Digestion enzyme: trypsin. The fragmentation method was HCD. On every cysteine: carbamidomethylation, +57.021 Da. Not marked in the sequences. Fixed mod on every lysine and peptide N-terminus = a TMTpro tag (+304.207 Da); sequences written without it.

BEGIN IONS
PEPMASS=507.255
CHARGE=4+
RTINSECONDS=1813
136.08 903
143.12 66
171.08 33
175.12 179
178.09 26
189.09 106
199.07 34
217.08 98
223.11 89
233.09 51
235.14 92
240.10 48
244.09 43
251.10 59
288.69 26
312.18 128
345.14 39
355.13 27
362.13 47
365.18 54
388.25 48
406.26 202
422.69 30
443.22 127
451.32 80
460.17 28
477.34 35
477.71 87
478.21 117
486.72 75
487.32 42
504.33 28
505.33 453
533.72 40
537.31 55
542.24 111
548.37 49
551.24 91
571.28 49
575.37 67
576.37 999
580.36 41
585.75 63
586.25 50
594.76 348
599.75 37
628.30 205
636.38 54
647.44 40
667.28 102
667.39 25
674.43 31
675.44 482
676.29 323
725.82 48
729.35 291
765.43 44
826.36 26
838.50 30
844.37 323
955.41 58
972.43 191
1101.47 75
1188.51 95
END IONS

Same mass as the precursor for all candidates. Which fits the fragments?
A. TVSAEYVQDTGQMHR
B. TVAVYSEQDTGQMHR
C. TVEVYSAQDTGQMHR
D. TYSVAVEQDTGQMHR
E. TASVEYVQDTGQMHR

The answer is B.

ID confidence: high, 99%
Peak annotations:
136.08 → imm. Y
175.12 → y1
189.09 → int(SE-CO)
199.07 → int(SE-H2O)
217.08 → int(SE)
223.11 → int(YS-CO)
233.09 → int(YS-H2O)
244.09 → int(QD)
251.10 → int(YS)
312.18 → y2
345.14 → int(SEQ)
365.18 → y6++
406.26 → b1
422.69 → y7++
443.22 → y3
460.17 → int(SEQD)
477.34 → a2
477.71 → y8-H2O++
478.21 → y8-NH3++
486.72 → y8++
487.32 → b2-H2O
505.33 → b2
542.24 → y9-H2O++
548.37 → a3
551.24 → y9++
571.28 → y4
576.37 → b3
585.75 → y10-H2O++
586.25 → y10-NH3++
594.76 → y10++
628.30 → y5
647.44 → a4
667.28 → y11-H2O++
675.44 → b4
676.29 → y11++
725.82 → y12++
729.35 → y6
826.36 → y7-H2O
838.50 → b5
844.37 → y7
955.41 → y8-NH3
972.43 → y8
1101.47 → y9
1188.51 → y10